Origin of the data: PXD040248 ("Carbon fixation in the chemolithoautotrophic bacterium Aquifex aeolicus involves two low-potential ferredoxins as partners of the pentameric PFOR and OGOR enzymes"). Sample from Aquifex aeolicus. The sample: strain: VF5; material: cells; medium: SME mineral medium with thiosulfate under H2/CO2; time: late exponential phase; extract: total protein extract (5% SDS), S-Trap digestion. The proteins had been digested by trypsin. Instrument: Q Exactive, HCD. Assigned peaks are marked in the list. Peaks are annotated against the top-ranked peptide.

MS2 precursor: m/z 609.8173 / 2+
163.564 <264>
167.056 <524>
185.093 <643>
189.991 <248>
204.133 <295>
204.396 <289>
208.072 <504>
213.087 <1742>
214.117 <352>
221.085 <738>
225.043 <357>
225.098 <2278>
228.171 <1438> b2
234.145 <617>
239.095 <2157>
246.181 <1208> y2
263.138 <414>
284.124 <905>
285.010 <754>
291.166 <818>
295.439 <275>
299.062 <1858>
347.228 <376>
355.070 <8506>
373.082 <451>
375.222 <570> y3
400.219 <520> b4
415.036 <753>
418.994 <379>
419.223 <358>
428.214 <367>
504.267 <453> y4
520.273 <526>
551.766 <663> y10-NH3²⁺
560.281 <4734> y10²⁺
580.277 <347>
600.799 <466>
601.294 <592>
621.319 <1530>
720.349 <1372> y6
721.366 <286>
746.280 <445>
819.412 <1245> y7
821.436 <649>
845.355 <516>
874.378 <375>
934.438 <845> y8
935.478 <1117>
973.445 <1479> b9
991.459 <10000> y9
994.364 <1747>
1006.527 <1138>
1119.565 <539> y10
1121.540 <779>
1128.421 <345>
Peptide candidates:
* VKGDVSEEEVK | highly likely
Elemental formula: C51H87N13O21
Theoretical neutral mass: 1217.6139 Da
Intensity explained: 40%
Protein: OsmC family peroxiredoxin (aq_1515, O67481)
Species: Aquifex aeolicus
Measured neutral mass: 1217.620 Da